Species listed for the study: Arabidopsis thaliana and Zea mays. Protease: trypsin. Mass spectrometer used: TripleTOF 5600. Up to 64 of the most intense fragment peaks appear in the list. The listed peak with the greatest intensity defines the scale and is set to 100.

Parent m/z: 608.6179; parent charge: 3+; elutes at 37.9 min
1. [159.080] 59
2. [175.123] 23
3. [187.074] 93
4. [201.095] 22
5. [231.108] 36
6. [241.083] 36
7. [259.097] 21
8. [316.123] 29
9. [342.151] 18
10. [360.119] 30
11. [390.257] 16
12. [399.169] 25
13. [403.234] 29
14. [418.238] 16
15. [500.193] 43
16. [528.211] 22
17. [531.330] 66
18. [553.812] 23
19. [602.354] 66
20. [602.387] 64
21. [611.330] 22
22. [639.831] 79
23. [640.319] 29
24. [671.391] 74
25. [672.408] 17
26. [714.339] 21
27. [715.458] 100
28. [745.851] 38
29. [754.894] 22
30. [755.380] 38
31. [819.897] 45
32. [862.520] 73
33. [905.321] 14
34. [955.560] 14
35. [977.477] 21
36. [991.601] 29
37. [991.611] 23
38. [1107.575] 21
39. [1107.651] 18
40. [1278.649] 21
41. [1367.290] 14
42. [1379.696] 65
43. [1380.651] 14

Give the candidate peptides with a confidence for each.
#1 DAEETGDDEFLAKLDR [0.99]

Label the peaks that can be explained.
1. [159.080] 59 [a2+]
2. [175.123] 23 [y1+]
3. [187.074] 93 [b2+]
4. [201.095] 22 [?]
5. [231.108] 36 [?]
6. [241.083] 36 [internal EE-H2O]
7. [259.097] 21 [internal EE]
8. [316.123] 29 [b3+]
9. [342.151] 18 [?]
10. [360.119] 30 [?]
11. [390.257] 16 [?]
12. [399.169] 25 [?]
13. [403.234] 29 [y3+]
14. [418.238] 16 [?]
15. [500.193] 43 [?]
16. [528.211] 22 [b5-H2O+]
17. [531.330] 66 [y4+]
18. [553.812] 23 [y9++]
19. [602.354] 66 [y5+]
20. [602.387] 64 [?]
21. [611.330] 22 [y10++]
22. [639.831] 79 [y11++]
23. [640.319] 29 [?]
24. [671.391] 74 [?]
25. [672.408] 17 [?]
26. [714.339] 21 [?]
27. [715.458] 100 [y6+]
28. [745.851] 38 [y13-H2O++]
29. [754.894] 22 [y13++]
30. [755.380] 38 [?]
31. [819.897] 45 [?]
32. [862.520] 73 [y7+]
33. [905.321] 14 [?]
34. [955.560] 14 [?]
35. [977.477] 21 [?]
36. [991.601] 29 [y8+]
37. [991.611] 23 [?]
38. [1107.575] 21 [?]
39. [1107.651] 18 [?]
40. [1278.649] 21 [y11+]
41. [1367.290] 14 [?]
42. [1379.696] 65 [y12+]
43. [1380.651] 14 [?]

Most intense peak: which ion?
The ion at m/z 715.458 is y6+, corresponding to the last 6 residues (LAKLDR), charge 1+.